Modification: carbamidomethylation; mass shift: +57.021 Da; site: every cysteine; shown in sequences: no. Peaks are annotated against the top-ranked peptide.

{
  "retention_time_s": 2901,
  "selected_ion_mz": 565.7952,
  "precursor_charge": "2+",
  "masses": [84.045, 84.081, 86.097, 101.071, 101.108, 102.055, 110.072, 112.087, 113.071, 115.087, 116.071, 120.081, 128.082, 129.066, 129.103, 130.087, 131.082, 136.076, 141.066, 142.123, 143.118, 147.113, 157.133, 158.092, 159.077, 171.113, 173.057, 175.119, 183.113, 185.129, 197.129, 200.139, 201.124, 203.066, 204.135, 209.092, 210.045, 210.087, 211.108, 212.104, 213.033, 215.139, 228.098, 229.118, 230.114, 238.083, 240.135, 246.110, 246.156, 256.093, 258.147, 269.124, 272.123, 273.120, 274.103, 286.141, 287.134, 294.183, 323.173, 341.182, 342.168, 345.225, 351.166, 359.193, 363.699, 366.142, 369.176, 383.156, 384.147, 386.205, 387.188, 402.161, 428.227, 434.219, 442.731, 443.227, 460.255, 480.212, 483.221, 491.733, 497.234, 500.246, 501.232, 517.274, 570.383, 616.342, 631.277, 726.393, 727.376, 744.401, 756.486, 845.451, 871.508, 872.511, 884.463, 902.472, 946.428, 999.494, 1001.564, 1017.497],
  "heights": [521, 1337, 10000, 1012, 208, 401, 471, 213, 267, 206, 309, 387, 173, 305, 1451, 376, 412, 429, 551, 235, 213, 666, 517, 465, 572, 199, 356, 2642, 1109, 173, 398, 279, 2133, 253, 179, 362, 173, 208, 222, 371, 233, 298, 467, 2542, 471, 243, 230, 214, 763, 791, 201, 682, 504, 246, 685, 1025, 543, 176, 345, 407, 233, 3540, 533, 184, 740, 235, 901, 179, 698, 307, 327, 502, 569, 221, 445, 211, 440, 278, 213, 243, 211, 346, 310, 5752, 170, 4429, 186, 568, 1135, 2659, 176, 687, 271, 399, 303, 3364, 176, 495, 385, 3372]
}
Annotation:
  86.097 Imm-L/I
  517.274 y5
  616.342 y6
  345.225 y3
  1017.497 y10
  902.472 y9
  744.401 y7
  175.119 y1
  229.118 b2
  201.124 a2
  727.376 y7-NH3
  286.141 b3
  101.071 Imm-Q
  369.176 b4-H2O
  256.093 int(DGT-H2O)
  246.156 y2
  363.699 y7-H2O++
  845.451 y8
  274.103 int(DGT)
  269.124 int(GTQ-H2O)
  159.077 int(GT)
  726.393 y7-H2O
  141.066 int(GT-H2O)
  287.134 int(GTQ)
  84.045 Imm-Q-NH3
  272.123 int(VGD)
  402.161 int(DGTQ)
  999.494 y10-H2O
  230.114 int(TQ)
  158.092 y1-NH3
  442.731 y9-H2O++
  460.255 y4
  131.082 int(GT-CO)
  212.104 int(TQ-H2O)
  173.057 int(DG)
  500.246 y5-NH3
  387.188 b4
  386.205 int(GTQV)
  884.463 y9-H2O
  211.108 b2-H2O
  143.118 int(VA-CO)
  112.087 Imm-R-NH3
  497.234 b5-H2O
  443.227 y4-NH3
  258.147 a3
  171.113 int(VA)
  359.193 a4
Suggested sequence: IDGTQVGDVAR
Certainty: 0.99
Calculated mass: 1129.5728 Da
Backbone bonds with an ion: 10 of 10
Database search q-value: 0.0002
Source protein: Myosin, essential light chain (mlc-3, P53014)
Precursor neutral mass: 1129.576 Da
Order not shown by the fragments: none

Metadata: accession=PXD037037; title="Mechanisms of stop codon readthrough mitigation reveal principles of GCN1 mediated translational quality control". Species listed for the study: Caenorhabditis elegans and Homo sapiens. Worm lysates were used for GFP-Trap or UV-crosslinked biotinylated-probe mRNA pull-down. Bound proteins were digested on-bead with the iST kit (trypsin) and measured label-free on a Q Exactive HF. Protease: trypsin. The instrument in this experiment was Q Exactive HF; ions were fragmented by HCD.